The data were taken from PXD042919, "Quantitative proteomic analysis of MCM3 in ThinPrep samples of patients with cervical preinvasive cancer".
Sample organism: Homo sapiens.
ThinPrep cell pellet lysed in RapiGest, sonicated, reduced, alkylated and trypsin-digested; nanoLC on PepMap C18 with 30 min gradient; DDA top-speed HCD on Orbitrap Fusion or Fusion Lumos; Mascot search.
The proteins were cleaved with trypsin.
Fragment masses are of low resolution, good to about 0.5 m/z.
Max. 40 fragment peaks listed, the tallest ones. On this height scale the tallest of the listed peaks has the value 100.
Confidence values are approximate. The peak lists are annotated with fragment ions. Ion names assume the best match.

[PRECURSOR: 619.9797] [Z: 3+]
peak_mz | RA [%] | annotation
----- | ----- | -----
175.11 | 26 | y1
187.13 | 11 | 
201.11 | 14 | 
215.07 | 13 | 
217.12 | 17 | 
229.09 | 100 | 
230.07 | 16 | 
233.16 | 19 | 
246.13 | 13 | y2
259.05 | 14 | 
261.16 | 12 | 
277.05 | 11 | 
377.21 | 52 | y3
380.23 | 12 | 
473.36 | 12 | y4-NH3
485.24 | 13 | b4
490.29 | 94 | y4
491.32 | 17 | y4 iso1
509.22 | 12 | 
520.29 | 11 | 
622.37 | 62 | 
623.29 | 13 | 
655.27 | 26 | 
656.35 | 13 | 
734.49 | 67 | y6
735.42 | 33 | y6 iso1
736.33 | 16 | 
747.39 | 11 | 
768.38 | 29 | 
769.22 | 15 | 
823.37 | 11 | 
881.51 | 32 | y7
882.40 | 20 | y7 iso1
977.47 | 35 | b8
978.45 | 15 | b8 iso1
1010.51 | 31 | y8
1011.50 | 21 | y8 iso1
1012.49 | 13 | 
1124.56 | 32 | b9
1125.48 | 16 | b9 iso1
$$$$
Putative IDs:
1. DKQLSFEEFIMLMAR, confident, 99%
PTMs: none; Monoisotopic mass: 1856.9165 Da; Mass error: +0.4 ppm; Backbone bonds with an ion: 8 of 14; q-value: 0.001; From protein: Protein S100-A9 (S100A9, P06702); Position in protein: 71-85; Residues whose order the peaks leave open: D1-L4, S5-E7, I10-M11